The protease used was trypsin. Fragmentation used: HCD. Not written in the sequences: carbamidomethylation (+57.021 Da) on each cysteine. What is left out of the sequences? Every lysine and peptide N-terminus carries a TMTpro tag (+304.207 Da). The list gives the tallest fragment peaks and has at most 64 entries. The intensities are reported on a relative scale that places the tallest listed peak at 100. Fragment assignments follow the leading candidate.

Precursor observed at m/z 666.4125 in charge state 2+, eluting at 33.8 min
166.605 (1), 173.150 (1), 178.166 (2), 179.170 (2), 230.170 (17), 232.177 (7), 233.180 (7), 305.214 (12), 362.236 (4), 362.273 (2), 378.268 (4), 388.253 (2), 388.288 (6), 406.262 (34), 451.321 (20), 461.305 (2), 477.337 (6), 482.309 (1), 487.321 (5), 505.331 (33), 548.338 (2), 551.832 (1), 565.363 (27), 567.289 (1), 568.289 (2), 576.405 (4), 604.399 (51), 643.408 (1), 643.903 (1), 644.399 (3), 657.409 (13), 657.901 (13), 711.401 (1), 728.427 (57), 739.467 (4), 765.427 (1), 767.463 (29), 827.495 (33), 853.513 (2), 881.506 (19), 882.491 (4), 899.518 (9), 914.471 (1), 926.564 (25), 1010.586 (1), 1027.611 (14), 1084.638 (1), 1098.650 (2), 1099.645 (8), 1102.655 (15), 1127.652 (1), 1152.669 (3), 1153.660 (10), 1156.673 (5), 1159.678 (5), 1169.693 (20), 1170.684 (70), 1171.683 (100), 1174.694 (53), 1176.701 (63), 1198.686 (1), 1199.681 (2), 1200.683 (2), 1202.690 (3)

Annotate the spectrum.
y4 728.43, b3 604.40, b1 406.26, b2 505.33, y5 827.50, b4 767.46, y3 565.36, y6 926.56, y1 451.32, b6 881.51, precursor-NH3++ 657.90, precursor-H2O++ 657.41, tag ion 305.21, a2 477.34, b2-H2O 487.32, a3 576.41, a4 739.47, a1 378.27, a6 853.51, y3-NH3 548.34, y4-NH3 711.40

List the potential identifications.
TVVYGGK [near certain]

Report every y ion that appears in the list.
y1, y3, y4, y5 and y6.